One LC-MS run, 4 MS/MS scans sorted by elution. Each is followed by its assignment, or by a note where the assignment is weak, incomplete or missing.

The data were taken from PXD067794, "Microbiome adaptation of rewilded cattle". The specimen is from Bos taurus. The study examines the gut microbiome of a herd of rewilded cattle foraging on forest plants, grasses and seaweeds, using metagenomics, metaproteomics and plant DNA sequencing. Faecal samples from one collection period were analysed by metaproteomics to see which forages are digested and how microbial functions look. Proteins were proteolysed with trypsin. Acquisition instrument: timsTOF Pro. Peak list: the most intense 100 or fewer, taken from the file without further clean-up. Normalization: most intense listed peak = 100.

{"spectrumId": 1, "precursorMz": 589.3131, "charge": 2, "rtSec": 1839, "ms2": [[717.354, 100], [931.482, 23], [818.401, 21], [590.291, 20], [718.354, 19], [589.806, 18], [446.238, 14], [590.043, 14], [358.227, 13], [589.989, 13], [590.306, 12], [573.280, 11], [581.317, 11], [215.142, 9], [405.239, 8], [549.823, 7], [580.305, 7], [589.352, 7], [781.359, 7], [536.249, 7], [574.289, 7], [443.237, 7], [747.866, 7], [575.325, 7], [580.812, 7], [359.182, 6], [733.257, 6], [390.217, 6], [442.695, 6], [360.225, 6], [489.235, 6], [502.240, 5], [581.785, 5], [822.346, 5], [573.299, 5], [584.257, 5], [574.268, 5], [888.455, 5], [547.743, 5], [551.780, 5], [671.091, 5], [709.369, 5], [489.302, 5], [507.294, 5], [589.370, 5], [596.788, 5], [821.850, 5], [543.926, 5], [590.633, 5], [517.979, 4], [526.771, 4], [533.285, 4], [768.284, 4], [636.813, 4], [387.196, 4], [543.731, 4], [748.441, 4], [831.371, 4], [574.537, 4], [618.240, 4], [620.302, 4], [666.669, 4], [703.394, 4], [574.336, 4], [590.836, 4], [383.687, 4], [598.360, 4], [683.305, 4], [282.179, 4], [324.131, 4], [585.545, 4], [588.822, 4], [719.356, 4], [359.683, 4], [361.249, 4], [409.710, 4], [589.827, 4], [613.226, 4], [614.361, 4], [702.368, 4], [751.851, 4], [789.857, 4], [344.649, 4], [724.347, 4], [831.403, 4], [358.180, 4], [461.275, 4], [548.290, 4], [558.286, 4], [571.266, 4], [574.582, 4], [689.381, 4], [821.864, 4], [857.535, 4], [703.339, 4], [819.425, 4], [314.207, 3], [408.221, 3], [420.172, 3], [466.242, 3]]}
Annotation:
  446.238 y4
  620.302 y6
  717.354 y7
  359.182 y7²⁺
  818.401 y8
  409.710 y8²⁺
  931.482 y9
  466.242 y9²⁺
  360.225 b3
  461.275 b4
  580.305 parent-H2O²⁺
  314.207 internal VLT
  359.683 y7²⁺ isotope
  718.354 y7 isotope
  719.356 y7 2nd isotope
Rank 1: FVLTPSSPSSR, 0.98
Theoretical neutral mass: 1176.6139 Da; Precursor error: -1.9 ppm; Cleavages seen: 5 of 10; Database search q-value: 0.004; Organism: Bos taurus; Peptide ends: one end was not made by the enzyme; Order taken from the database: F1-V2, P8-R11

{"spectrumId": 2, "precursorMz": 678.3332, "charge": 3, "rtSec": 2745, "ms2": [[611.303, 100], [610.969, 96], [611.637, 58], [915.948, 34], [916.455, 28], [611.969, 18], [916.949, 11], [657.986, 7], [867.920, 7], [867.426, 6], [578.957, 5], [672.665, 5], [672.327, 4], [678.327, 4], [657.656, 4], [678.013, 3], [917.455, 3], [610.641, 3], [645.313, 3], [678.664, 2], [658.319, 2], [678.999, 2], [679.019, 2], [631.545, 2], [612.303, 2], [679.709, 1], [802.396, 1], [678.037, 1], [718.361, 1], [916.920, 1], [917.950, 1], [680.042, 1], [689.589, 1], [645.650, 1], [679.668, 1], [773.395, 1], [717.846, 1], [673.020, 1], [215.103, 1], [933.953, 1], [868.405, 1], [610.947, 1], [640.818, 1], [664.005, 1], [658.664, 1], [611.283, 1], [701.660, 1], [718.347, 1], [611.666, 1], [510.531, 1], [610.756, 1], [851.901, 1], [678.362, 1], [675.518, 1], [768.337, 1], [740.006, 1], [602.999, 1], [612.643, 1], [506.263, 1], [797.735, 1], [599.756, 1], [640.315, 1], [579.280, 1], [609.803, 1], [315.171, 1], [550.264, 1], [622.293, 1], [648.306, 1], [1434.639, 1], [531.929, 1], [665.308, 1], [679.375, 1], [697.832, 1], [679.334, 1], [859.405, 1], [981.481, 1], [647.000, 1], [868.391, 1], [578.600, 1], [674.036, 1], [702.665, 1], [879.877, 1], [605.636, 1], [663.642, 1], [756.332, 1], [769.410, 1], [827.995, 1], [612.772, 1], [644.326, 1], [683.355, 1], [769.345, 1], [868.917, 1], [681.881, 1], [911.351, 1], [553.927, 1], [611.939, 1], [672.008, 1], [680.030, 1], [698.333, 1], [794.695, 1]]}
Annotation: nothing assigned
Rank 1: unassigned

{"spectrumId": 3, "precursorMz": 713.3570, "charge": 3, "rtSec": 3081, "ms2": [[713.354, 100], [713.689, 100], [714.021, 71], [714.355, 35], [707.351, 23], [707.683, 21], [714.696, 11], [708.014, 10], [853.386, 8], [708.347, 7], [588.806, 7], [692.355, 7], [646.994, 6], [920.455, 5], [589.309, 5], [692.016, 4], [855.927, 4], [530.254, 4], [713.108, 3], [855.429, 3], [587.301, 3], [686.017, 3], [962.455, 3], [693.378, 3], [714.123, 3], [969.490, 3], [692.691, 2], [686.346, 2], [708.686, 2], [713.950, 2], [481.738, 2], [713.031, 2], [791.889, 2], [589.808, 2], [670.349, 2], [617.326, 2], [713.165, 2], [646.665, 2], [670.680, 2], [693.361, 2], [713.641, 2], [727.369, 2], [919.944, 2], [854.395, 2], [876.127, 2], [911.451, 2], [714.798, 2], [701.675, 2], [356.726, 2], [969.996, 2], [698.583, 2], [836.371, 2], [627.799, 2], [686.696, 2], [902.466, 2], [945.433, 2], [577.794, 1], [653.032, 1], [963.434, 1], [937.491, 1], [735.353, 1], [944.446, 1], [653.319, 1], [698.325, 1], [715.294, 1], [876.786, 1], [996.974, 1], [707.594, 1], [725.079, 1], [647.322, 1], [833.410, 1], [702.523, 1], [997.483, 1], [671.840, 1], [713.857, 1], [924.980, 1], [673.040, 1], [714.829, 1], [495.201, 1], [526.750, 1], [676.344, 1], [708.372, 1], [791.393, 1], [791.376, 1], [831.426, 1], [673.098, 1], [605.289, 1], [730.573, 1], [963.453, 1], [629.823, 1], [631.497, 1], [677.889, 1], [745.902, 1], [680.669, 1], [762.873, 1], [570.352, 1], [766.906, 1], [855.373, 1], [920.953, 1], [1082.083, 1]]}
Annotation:
  853.386 y6
  588.806 y9²⁺
  653.319 y10²⁺
  791.393 y12²⁺
  855.429 y13²⁺
  919.944 y14²⁺
  969.490 y15²⁺
  646.665 y15³⁺
  833.410 b7
  962.455 b8
  530.254 b9²⁺
  836.371 y6-NH3
  911.451 y14-NH3²⁺
  937.491 y15-CH4SO²⁺
  944.446 b8-H2O
  945.433 b8-NH3
  577.794 b10-H2O²⁺
  707.351 parent-H2O³⁺
  713.354 parent³⁺
  589.309 y9²⁺ isotope
  589.808 y9²⁺ 2nd isotope
  707.683 parent-H2O³⁺ isotope
  708.014 parent-H2O³⁺ 2nd isotope
  708.347 parent-H2O³⁺ 3rd isotope
  713.689 parent³⁺ isotope
  714.021 parent³⁺ 2nd isotope
  714.355 parent³⁺ 3rd isotope
  791.889 y12²⁺ isotope
  854.395 y6 isotope
  855.927 y13²⁺ isotope
  963.453 b8 isotope
  969.996 y15²⁺ isotope
Rank 1: EAVEKEFEPLLNW[+15.9949]M[+15.9949]KDK, 0.65

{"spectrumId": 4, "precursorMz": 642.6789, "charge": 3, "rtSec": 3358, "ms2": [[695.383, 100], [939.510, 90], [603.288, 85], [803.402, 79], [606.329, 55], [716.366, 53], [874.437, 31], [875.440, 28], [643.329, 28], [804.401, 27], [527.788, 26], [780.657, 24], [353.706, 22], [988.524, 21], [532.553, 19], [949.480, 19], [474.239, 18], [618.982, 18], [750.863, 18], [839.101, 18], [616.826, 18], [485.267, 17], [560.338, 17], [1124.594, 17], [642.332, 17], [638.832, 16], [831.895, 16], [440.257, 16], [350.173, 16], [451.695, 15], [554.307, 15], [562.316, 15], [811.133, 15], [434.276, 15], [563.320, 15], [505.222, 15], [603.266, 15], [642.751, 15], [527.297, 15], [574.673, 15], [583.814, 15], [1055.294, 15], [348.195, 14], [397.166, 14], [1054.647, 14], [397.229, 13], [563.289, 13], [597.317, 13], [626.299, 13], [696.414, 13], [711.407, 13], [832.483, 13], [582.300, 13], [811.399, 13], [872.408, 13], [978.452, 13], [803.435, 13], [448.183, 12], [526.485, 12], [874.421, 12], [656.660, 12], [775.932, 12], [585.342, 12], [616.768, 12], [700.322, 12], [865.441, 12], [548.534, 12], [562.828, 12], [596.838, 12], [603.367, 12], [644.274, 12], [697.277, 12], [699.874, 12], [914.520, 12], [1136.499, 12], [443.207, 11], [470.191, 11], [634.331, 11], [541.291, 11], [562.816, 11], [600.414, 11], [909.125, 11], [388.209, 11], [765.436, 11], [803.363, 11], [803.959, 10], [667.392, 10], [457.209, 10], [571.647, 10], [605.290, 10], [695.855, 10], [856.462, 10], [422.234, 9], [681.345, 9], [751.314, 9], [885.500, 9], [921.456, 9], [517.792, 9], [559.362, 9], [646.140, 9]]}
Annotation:
  474.239 y4
  603.288 y5
  716.366 y6
  803.402 y7
  874.437 y8
  582.300 b5
  695.383 b6
  348.195 b6²⁺
  939.510 b8
  562.316 b10²⁺
  350.173 y6-NH3²⁺
  388.209 b7-NH3²⁺
  517.792 b9-H2O²⁺
  597.317 b11-NH3²⁺
  554.307 a5
  667.392 a6
  562.816 b10²⁺ isotope
  563.320 b10²⁺ 2nd isotope
  804.401 y7 isotope
  875.440 y8 isotope
Rank 1: ARPQELPFLASIQ[+0.9840]NQGR, 0.95
Theoretical neutral mass: 1925.0119 Da; Precursor error: +1.5 ppm; Cleavages seen: 8 of 16; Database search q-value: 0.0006; Organism: Bos taurus; Order taken from the database: A1-E5, P7-F8, N14-R17